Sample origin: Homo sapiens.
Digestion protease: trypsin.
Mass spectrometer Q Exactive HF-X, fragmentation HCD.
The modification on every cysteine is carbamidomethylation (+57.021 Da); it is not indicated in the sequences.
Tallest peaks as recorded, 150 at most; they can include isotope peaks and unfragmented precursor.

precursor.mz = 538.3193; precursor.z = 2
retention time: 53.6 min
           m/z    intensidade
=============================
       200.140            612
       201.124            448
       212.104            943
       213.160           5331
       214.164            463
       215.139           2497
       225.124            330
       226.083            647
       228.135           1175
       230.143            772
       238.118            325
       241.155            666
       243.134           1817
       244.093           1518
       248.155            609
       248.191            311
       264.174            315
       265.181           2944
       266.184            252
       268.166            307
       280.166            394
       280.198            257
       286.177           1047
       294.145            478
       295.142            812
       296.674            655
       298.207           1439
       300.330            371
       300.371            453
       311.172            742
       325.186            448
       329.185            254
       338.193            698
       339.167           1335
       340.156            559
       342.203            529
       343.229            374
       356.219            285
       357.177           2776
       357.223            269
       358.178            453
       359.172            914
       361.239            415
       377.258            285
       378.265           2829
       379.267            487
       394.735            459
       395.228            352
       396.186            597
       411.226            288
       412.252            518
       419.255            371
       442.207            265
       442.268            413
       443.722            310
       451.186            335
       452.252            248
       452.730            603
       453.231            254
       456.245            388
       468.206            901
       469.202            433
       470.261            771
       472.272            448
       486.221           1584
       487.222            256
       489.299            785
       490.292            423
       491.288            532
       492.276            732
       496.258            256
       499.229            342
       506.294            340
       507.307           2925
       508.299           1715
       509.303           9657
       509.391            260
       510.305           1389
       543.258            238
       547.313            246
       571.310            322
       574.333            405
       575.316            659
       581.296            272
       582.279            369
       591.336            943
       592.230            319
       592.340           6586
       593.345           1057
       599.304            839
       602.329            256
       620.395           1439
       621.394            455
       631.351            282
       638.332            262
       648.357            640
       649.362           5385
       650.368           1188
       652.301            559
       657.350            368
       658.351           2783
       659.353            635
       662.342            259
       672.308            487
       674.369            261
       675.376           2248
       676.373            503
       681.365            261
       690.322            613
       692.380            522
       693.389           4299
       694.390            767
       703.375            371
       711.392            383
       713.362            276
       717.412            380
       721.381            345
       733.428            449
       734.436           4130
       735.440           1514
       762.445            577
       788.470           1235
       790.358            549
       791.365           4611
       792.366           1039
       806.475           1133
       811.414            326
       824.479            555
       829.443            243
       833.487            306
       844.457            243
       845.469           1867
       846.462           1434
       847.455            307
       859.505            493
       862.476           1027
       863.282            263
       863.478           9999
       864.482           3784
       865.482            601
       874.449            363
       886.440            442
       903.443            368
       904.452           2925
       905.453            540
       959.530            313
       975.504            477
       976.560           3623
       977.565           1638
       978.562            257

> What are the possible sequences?
- VLENIELNK[+4.0251]	99%

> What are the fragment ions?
{"213.160": "b(2)", "214.164": "b(2) isotope", "248.155": "y(2)-NH3", "265.181": "y(2)", "266.184": "y(2) isotope", "339.167": "int LEN-H2O", "342.203": "b(3)", "356.219": "int IEL", "357.177": "int LEN", "358.178": "int LEN isotope", "361.239": "y(3)-NH3", "378.265": "y(3)", "379.267": "y(3) isotope", "456.245": "b(4)", "470.261": "int LENI", "486.221": "int ENIE", "487.222": "int ENIE isotope", "489.299": "y(4)-H2O", "507.307": "y(4)", "620.395": "y(5)", "621.394": "y(5) isotope", "717.412": "y(6)-NH3", "734.436": "y(6)", "735.440": "y(6) isotope", "845.469": "y(7)-H2O", "863.478": "y(7)", "864.482": "y(7) isotope", "865.482": "y(7) 2nd isotope", "959.530": "y(8)-NH3", "976.560": "y(8)", "977.565": "y(8) isotope", "978.562": "y(8) 2nd isotope"}

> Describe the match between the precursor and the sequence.
Compared with the calculated m/z (538.3184), the error amounts to +1.6 ppm.

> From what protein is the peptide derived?
Eukaryotic translation initiation factor 3 subunit L (EIF3L, Q9Y262), residues 293 to 301.

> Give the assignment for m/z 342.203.
m/z 342.203 = b(3); the first 3 residues (VLE), charge 1+.